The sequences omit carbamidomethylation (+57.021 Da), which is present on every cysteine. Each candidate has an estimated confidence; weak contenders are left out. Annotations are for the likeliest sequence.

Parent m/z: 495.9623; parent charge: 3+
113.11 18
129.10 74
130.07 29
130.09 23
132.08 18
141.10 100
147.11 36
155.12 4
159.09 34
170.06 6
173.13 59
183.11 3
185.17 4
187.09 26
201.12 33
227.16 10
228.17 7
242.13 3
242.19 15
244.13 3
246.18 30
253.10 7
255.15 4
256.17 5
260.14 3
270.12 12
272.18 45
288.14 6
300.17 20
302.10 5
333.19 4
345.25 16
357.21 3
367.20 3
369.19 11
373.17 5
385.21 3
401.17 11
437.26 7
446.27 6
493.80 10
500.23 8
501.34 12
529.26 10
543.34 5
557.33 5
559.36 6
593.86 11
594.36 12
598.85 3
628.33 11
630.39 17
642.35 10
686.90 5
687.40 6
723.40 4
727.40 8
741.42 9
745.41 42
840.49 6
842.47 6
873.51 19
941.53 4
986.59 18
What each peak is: 147.11: y1 +K, 246.18: y2 +V, 345.25: y3 +V, 173.13: y3^2, 501.34: y5 +GV, 630.39: y6 +E, 745.41: y7 +D, 873.51: y8 +K, 437.26: y8^2, 986.59: y9 +L, 493.80: y9^2, 543.34: y10^2 +V, 593.86: y11^2 +T, 686.90: y12^2 +W, 300.17: b2 +IW, 129.10: y1-H2O, 130.09: y1-NH3, 228.17: y2-H2O, 727.40: y7-H2O, 272.18: a2, 183.11: int. TV-H2O, 201.12: int. TV, 242.19: int. LK, 244.13: int. KD, 256.17: int. GVV, 260.14: int. WT-CO, 270.12: int. WT-H2O, 288.14: int. WT, 302.10: int. DEG, 357.21: int. LKD, 373.17: int. KDE, 385.21: int. EGVV, 401.17: int. DEGV, 159.09: imm(W), 594.36: y11^2+i, 687.40: y12^2+i
Matches:
  IWTVLKDEGVVVK: almost certain
Modifications: none
Chemical formula: C70H116N16O19
Theoretical neutral mass: 1484.8603 Da
Matched intensity: 65%
Protein: Poly(A)-specific ribonuclease PNLDC1 (PNLDC1, Q8NA58)
Species: Homo sapiens
Measured neutral mass: 1484.865 Da
Stretches of unproven order: G9-V10

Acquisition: The sample is from Homo sapiens. MS2 fragmentation method: HCD.